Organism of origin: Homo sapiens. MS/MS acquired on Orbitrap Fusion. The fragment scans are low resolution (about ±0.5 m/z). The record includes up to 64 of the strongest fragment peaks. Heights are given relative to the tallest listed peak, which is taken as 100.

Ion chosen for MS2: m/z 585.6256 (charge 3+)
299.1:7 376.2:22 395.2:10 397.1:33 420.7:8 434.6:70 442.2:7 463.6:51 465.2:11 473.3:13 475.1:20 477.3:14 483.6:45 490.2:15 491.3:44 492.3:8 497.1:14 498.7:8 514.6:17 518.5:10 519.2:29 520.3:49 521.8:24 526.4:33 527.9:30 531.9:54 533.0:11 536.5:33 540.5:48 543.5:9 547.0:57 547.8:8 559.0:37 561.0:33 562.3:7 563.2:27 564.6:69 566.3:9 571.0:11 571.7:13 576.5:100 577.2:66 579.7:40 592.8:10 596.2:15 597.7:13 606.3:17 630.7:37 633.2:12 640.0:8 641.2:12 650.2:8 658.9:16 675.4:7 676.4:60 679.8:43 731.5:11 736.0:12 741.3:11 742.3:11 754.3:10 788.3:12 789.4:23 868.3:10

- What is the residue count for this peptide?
  Length: 11 residues.

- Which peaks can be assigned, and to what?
  y1: 376.2
y2: 490.2
y3: 577.2
y4: 676.4
y5: 789.4
y5²⁺: 395.2
y6²⁺: 463.6
y10²⁺: 679.8
b1: 397.1
b6²⁺: 483.6
b3-H3PO4: 563.2
b6-H3PO4: 868.3
b6-H3PO4²⁺: 434.6
b7-H3PO4²⁺: 491.3
b10-H3PO4²⁺: 641.2
b7²⁺ or b8-H3PO4²⁺: 540.5
a3 or b9²⁺: 633.2
parent-H2O³⁺: 579.7

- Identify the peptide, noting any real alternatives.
  [TMT6plex]-S[Phospho]PS[Phospho]PAHIVSNK[TMT6plex]
Certainty: 0.99

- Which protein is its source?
  Transcription factor 7-like 2 (TCF7L2, Q9NQB0), residues 177 to 187.

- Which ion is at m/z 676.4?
  The signal at m/z 676.4 is annotated y4: the last 4 residues (VSNK), charge 1+.

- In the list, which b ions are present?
  b1 and b6.

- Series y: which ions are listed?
  y1, y2, y3, y4, y5, y6 and y10.